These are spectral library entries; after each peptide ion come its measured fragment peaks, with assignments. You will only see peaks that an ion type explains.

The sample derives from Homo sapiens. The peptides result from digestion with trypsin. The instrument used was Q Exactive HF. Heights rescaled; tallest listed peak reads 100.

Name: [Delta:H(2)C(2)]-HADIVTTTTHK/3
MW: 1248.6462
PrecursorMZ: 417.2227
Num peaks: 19
110.071 44 Imm-H
129.102 49 y1-H2O
130.087 13 y1-NH3
136.087 16 a1
147.113 17 y1
164.082 7 b1
235.118 21 b2
266.160 14 y2-H2O
284.172 23 y2
350.146 88 b3
385.221 4 y3
399.227 6 internal-ADIV
435.234 40 a4
463.230 100 b4
486.269 16 y4
562.296 17 b5
587.316 20 y5
645.335 5 b6-H2O
688.359 29 y6
Confidence: 85%

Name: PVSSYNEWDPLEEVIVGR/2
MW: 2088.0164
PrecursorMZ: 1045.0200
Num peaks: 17
169.134 32 a2
175.119 8 y1
197.128 17 b2
232.139 17 y2
266.151 4 b3-H2O
284.161 15 b3
331.208 10 y3
342.201 5 internal-EVI
353.181 7 b4-H2O
444.293 8 y4
516.248 5 b5-H2O
672.404 6 y6
1011.584 100 y9
1078.457 7 b9
1126.597 25 y10
1312.685 40 y11
1555.769 10 y13
Confidence: 99%